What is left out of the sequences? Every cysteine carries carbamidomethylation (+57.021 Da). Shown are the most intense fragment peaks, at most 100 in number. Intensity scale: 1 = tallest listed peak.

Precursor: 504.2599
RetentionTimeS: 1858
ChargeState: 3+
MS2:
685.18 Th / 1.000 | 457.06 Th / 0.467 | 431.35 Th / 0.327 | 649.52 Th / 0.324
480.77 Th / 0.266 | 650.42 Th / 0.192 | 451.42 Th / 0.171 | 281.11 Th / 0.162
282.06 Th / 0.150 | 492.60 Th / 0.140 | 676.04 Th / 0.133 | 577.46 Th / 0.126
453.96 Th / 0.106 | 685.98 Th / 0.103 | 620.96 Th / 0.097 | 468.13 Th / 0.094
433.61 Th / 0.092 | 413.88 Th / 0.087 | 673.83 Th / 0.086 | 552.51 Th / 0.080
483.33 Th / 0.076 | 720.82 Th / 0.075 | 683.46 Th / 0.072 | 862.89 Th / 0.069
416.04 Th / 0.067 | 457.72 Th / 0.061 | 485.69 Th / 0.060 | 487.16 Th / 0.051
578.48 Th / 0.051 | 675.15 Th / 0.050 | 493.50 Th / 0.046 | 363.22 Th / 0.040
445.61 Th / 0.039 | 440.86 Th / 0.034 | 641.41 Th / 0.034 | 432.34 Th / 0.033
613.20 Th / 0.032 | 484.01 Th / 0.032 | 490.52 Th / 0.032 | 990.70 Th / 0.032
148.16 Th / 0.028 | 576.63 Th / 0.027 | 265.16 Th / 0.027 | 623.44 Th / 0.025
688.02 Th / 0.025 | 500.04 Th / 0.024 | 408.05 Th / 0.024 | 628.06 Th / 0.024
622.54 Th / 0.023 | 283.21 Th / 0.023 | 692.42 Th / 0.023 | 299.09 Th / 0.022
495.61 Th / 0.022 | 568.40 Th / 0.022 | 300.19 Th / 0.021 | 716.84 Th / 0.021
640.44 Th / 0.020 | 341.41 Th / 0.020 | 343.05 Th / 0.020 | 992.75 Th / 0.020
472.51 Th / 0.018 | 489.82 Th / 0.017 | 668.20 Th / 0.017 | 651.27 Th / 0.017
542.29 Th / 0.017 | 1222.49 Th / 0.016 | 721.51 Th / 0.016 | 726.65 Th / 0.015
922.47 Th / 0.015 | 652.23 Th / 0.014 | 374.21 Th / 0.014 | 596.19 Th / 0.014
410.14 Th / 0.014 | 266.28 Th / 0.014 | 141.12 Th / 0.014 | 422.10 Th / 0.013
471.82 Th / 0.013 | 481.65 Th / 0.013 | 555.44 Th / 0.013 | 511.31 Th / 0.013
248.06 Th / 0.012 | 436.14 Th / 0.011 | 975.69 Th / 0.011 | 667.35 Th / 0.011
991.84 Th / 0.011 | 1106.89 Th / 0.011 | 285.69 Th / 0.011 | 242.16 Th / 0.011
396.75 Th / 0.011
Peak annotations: y5 = 577.46, y7^2 = 431.35, y9^2 = 552.51, y10^2 = 620.96, y11^2 = 649.52, y11^3 = 433.61, y12^2 = 685.18, y12^3 = 457.06, y13^3 = 480.77, b9^2 = 468.13, y12-18^2 = 676.04, b13-18^2 = 673.83, y5 isotope = 578.48
Proposed peptide: AAAGHIEFHSLTEK (confidence 99%)
Chemical formula: C67H103N19O21
Theoretical neutral mass: 1509.7576 Da
Error: +0.2 ppm
Bond coverage: 7 of 13
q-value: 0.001
Source protein: Proteasome subunit alpha type (ACA1_170940, L8HH61)
Protein's organism: Acanthamoeba castellanii
Measured neutral mass: 1509.758 Da

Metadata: The biological material was derived from Acanthamoeba castellanii. Sample conditions: strain: ATCC 30010; material: extracellular vesicles from culture supernatant; medium: PYG medium (proteose peptone yeast extract glucose); extract: exosome-like vesicle protein, trypsin digest, desalted. Proteins were subjected to digestion with trypsin. Fragmentation by CID; spectra measured on LTQ Orbitrap. Expect fragment mass errors of up to 0.5 m/z.